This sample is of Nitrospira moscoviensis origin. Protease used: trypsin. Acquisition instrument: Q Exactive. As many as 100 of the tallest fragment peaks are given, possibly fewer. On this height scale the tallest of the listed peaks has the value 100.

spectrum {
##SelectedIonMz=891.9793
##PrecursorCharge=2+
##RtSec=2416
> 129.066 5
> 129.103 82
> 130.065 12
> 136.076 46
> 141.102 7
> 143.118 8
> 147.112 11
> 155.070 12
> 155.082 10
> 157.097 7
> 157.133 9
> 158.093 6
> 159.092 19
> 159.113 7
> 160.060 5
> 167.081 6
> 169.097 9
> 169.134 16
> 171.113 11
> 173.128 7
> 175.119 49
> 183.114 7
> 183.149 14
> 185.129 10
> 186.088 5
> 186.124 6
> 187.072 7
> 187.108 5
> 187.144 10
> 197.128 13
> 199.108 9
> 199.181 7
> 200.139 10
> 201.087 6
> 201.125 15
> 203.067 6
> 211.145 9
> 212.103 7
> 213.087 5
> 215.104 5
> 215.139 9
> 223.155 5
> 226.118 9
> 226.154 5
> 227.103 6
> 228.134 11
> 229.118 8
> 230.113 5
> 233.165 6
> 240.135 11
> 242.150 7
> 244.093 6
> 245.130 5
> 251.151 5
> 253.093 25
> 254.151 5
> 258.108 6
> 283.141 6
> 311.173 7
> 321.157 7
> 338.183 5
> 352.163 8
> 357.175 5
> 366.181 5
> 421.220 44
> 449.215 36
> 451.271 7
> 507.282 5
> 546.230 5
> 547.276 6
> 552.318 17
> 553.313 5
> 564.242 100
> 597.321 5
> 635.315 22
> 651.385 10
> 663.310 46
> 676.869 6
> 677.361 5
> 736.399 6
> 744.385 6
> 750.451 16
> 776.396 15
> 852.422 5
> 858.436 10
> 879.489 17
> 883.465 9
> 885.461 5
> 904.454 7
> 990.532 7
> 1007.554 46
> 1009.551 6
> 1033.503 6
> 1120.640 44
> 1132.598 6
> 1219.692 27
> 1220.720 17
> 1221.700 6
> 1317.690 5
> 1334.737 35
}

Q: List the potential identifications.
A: {"[-17.0265]-QSLHDVIQEVVTLYR": "99%"}

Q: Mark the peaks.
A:
  136.08 immonium Y
  158.09 y1-NH3
  173.13 internal SL-CO
  175.12 y1
  183.11 internal SL-H2O
  187.11 internal DV-CO
  187.14 internal TL-CO
  197.13 internal TL-H2O
  201.13 internal SL
  215.10 internal DV
  215.14 internal TL
  223.16 internal LH-CO
  229.12 internal EV
  230.11 internal QE-CO
  242.15 internal IQ
  251.15 internal LH
  253.09 internal HD
  258.11 internal QE
  321.16 y2-NH3
  338.18 y2
  352.16 internal HDV
  357.18 internal QEV
  366.18 internal LHD
  421.22 a4
  449.22 b4
  451.27 y3
  546.23 b5-H2O
  552.32 y4
  564.24 b5
  635.32 a6
  651.39 y5
  663.31 b6
  736.40 y12^2+
  750.45 y6
  776.40 b7
  879.49 y7
  883.47 p-NH3^2+
  904.45 b8
  990.53 y8-NH3
  1007.55 y8
  1033.50 b9
  1120.64 y9
  1334.74 y11

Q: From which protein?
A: histidine kinase (NITMOv2_1112, A0A0K2G9B4), residues 628 to 642.

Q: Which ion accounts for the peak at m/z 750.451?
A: Assignment for m/z 750.451: y6, i.e. the last 6 residues (VVTLYR), charge 1+.

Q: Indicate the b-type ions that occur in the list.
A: b4, b5, b6, b7, b8 and b9.